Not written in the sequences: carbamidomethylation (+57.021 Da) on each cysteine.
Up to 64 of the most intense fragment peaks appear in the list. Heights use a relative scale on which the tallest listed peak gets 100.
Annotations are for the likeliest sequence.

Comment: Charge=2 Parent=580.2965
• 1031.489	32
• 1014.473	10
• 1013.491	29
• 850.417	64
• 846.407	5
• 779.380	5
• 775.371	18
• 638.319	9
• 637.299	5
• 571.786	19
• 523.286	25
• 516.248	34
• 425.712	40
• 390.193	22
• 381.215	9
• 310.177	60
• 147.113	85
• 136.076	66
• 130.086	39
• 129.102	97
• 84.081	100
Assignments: 147.113 = y1 +K; 310.177 = y2 +Y; 381.215 = y3 +A; 523.286 = y5 +AA; 638.319 = y6 +D; 775.371 = y7 +H; 846.407 = y8 +A; 1031.489 = y10 +GQ; 516.248 = y10^2; 637.299 = b6; 779.380 = b8 +AA; 390.193 = b8^2; 850.417 = b9 +A; 425.712 = b9^2; 1013.491 = b10 +Y; 129.102 = y1-H2O; 130.086 = y1-NH3; 1014.473 = y10-NH3; 571.786 = precursor-NH3^2; 84.081 = immonium K-NH3; 136.076 = immonium Y
Shortlist:
* KGQAHDAAAYK	99%
Formula: C50H78N16O16
Calculated monoisotopic mass: 1158.5782 Da
Error: +0.2 ppm
Intensity explained: 100%
Protein match: Malate synthase G (glcB, Q88QX8)
Location: 72-82

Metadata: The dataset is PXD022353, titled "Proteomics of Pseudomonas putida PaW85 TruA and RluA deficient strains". The sample under study is from Pseudomonas putida KT2440. The sample: strain: PaW85 (KT2440 isogenic); material: whole cells; genotype: truA deletion; medium: M9 glucose + casamino acids; time: mid-log phase. Digestion of the proteins employed trypsin. Mass spectrometer used: LTQ Orbitrap XL.